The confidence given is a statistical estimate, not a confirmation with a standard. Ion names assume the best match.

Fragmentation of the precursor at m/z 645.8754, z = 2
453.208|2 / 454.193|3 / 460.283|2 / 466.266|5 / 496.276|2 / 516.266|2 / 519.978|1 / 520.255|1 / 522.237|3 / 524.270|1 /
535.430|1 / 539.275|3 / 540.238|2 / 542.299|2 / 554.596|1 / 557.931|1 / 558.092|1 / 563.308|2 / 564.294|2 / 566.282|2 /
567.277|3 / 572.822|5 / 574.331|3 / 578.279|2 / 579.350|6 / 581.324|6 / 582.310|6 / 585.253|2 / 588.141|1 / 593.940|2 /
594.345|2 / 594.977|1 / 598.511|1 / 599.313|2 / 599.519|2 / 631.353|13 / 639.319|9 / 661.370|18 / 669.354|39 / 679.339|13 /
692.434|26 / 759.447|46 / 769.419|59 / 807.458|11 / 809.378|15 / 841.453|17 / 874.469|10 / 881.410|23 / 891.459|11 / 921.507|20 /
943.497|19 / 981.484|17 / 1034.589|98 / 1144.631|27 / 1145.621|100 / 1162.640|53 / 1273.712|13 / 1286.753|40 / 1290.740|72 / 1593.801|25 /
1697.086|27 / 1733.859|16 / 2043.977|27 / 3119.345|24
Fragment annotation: 466.266 y4 | 579.350 y5 | 692.434 y6 | 807.458 y7 | 921.507 y8 | 1034.589 y9 | 1162.640 y10 | 599.313 b5 | 1144.631 b10 | 572.822 b10++ | 1145.621 y10-NH3 | 1290.740 precursor
Proposed peptide: KQINDILTAFK
ID confidence: high
Mods: none; Chemical formula: C59H99N15O17; Calculated monoisotopic mass: 1289.7343 Da; Cleavages seen: 8 of 10; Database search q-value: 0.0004; Species: Clostridioides difficile; Residues the ladder does not order: T8-F10

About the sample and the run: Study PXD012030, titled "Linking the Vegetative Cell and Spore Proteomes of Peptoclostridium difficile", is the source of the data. Taxon: Clostridioides difficile 630. The study compares the proteomes of Peptoclostridium difficile vegetative cells and spores. 15N-labelled vegetative cells are mixed with unlabelled spores for relative quantification of proteins shared or specific to each cell form. Sample conditions: strain: 630; method: 15N metabolic labelling; ZIC-HILIC fractionation; nanoLC FT-ICR MS/MS. The proteins had been digested by trypsin.